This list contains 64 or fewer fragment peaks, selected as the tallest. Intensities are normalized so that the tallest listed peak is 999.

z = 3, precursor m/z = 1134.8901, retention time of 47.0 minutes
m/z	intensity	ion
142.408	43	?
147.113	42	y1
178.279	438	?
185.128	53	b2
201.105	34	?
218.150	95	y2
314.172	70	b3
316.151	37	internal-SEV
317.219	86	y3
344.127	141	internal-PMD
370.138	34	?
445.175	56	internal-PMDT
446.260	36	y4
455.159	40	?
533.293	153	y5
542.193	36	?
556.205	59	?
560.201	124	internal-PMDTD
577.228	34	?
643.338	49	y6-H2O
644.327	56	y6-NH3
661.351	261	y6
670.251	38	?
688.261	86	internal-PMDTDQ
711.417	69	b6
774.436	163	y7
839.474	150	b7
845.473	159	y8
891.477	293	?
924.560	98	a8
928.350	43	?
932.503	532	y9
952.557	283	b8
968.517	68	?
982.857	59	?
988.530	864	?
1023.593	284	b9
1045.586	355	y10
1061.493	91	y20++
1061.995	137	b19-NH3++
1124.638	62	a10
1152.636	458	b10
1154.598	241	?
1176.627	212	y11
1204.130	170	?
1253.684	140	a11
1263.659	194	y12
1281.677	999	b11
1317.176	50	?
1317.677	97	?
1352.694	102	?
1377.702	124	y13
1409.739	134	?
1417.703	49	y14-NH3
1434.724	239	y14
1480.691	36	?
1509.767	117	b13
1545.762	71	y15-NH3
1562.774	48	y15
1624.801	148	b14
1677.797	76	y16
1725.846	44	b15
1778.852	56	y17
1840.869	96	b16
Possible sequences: {"IAELQRQLAEEPMDTDQGNSMLSAIQSEVAK": "99%"}
Modifications: none
Mass error: +1.2 ppm
Bonds covered: 26 of 30
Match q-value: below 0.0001
Source protein: Isoform 2 of Ubiquitin carboxyl-terminal hydrolase isozyme L5 (UCHL5, Q9Y5K5-2)
Position in protein: 235-265
Observed mass: 3401.648 Da
Residues the ladder does not order: I1-A2, L4-R6, P12-M13

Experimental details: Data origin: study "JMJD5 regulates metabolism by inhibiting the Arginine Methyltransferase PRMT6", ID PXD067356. The study covers Homo sapiens and Mus musculus. The sample: genotype: JMJD5 catalytically dead mutant. The protease here was trypsin. Note that the data were acquired on Orbitrap Fusion Lumos with HCD fragmentation.